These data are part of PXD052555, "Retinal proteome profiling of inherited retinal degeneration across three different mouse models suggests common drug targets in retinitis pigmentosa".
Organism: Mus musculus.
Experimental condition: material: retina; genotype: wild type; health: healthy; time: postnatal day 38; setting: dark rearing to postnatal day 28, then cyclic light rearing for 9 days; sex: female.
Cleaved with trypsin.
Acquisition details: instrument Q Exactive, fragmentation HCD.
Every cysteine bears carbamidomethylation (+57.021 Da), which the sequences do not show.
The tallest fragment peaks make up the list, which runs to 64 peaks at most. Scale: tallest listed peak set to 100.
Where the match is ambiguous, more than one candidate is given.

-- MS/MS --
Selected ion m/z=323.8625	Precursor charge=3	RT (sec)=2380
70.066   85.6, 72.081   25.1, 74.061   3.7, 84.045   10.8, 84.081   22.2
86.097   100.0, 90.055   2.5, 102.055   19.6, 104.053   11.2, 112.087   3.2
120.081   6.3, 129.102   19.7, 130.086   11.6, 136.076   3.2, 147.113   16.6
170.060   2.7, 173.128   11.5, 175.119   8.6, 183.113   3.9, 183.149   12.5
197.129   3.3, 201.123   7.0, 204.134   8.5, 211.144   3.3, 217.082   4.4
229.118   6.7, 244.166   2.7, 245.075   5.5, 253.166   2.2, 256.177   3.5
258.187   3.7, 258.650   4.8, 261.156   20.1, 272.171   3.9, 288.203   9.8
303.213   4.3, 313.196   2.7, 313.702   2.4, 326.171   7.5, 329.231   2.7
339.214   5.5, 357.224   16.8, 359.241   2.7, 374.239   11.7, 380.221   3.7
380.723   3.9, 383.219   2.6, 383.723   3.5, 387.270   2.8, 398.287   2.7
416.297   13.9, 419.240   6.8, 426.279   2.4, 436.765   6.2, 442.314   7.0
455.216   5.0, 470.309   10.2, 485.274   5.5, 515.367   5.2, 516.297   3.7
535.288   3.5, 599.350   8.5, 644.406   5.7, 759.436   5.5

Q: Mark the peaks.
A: 147.11 y1 +K, 74.06 y1(2+), 303.21 y2 +R, 416.30 y3 +L, 515.37 y4 +V, 258.19 y4(2+), 644.41 y5 +E, 759.44 y6 +D, 380.22 y6(2+), 436.77 y7(2+) +L, 211.14 b2 +PL, 326.17 b3 +D, 455.22 b4 +E, 129.10 y1-18, 130.09 y1-17, 398.29 y3-18, 313.70 y5-18(2+), 183.15 a2, 201.12 int. LD-28, 217.08 int. DE-28, 229.12 int. LD, 245.08 int. DE, 70.07 P immonium, 72.08 V immonium, 84.05 E-18 immonium, 84.08 K-17 immonium, 86.10 L/I immonium, 102.06 E immonium, 112.09 R-17 immonium

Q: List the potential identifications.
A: PLDEVLRK (confidence 0.90)

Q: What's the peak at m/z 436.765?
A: Peak m/z 436.765 -> y7(2+): the last 7 residues (LDEVLRK), charge 2+.

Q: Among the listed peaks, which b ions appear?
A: b2, b3 and b4.

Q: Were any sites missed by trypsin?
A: Yes: after R7 (1 in all).

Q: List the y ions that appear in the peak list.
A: y1, y2, y3, y4, y5, y6 and y7.